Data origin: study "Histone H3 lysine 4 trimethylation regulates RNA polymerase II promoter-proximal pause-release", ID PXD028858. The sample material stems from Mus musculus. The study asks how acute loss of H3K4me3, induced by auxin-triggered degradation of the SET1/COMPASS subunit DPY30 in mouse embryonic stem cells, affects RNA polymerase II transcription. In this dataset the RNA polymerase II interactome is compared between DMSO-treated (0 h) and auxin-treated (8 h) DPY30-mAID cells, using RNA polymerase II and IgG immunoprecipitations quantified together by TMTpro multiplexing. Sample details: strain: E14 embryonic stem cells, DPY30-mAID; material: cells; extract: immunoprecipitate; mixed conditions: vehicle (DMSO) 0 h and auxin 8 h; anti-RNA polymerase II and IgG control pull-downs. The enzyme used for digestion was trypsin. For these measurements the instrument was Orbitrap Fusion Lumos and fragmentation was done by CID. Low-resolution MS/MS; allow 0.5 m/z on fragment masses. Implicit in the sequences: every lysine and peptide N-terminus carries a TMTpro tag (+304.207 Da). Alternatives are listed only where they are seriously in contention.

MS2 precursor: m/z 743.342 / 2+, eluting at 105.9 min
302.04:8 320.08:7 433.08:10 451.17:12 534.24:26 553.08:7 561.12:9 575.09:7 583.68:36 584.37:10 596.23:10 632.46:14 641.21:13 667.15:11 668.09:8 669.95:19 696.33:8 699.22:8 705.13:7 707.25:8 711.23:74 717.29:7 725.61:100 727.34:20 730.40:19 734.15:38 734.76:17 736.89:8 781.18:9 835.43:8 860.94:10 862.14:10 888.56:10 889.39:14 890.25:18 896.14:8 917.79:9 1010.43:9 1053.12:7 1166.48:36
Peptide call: QYANDNGVDGE
Estimated probability: 99%
Formula: C55[13C]7H93N15[15N]2O25
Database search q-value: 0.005
Protein: Immunoglobulin G-binding protein G (spg, P06654)
Peptide ends: one end was not made by the enzyme
Residues whose order the peaks leave open: D5-N6, G7-V8, D9-E11
Fragment annotation:
ion	m/z
y3	320.08
y7	705.13
y9	890.25
b1	433.08
b2	596.23
b3	667.15
b4	781.18
b6	1010.43
b8	1166.48
y3-H2O	302.04
parent-H2O(2+)	734.15